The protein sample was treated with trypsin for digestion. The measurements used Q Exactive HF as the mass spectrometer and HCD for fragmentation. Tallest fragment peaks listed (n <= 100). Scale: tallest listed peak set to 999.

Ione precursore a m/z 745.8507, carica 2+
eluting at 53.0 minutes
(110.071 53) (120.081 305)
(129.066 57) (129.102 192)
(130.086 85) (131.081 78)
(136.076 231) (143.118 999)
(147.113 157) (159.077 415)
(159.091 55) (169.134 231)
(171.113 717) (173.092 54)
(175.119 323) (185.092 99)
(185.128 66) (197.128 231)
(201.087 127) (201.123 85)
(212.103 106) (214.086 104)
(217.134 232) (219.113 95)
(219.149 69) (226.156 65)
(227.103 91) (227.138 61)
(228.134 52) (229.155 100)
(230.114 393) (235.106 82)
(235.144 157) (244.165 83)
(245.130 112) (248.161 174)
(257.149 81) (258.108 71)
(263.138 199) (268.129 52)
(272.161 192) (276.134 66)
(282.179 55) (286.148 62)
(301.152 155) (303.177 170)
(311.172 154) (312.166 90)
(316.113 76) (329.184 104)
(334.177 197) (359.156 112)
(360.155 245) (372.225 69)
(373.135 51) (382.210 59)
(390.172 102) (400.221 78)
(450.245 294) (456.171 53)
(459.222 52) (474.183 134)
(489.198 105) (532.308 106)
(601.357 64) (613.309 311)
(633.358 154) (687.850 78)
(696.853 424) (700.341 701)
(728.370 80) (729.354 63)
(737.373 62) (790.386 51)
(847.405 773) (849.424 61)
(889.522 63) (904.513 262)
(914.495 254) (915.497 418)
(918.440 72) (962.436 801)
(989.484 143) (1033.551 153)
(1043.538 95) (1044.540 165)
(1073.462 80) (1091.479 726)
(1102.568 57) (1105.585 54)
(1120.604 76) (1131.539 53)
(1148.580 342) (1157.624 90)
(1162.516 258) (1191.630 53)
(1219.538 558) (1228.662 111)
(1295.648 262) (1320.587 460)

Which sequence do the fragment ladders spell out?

Taking the precursor at m/z 745.8507 with its charge of 2+, we get a neutral mass of 1489.687 Da.

y ions: C-terminus first, starting mass water plus a proton (19.018):
y1 175.119: +156.101 = R
y2 303.177: +128.058 = Q
y3 450.245: +147.068 = F
y4 613.309: +163.064 = Y
y5 700.341: +87.032 = S
y6 847.405: +147.064 = F
y7 962.436: +115.031 = D
y8 1091.479: +129.043 = E
y9 1162.516: +71.037 = A
y10 1219.538: +57.022 = G
y11 1320.587: +101.049 = T
From the last y ion to the whole peptide (MH+): 170.11 = perhaps A + V, or G + L/I (order unknown)

With a proton (1.007) as the starting point, the b ladder from the N-terminus reads:
b2 171.113: +170.106 = perhaps A + V, or G + L/I (order unknown)
b3 272.161: +101.048 = T
b4 329.184: +57.023 = G
b5 400.221: +71.037 = A

Result: <gap 170.106>TGAEDFSYFQR, incomplete where a mass is shown.

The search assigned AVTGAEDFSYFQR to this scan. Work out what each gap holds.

170.106: AV, 170.106 by calculation
The whole peptide comes to 1489.684 Da, against 1489.687 measured.

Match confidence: firm, 99%
Ion assignments:
- a2, 143.118
- y7, 962.436
- y6, 847.405
- y8, 1091.479
- b2, 171.113
- y5, 700.341
- y10, 1219.538
- y11, 1320.587
- internal TG, 159.077
- internal TGA, 230.114
- y1, 175.119
- y4, 613.309
- imm(F), 120.081
- y3, 450.245
- y9, 1162.516
- imm(Y), 136.076
- b3, 272.161
- y2, 303.177
- b4-H2O, 311.172
- internal AE, 201.087
- internal TGAE, 359.156
- internal TGA-H2O, 212.103
- b4, 329.184
- internal VT, 201.123
- a3, 244.165
- internal FS, 235.106
- y8-H2O, 1073.462
- b5, 400.221
- internal TG-CO, 131.081
- internal AED, 316.113
- internal GAE, 258.108
- a5, 372.225
- internal FQ, 276.134
- y2-NH3, 286.148
- b5-H2O, 382.210
- internal GA, 129.066
- internal AE-CO, 173.092
- internal GAED, 373.135
Probable second peptide in the scan: VPFDEGTLTGNLTK, 2+, precursor 746.39. Ions: y1 147.113, b2 197.128, y2 248.161, b4 459.222, y5 532.308, y6 633.358, y9 904.513, y10 1033.551, b11 1131.539, y11 1148.580, y12 1295.648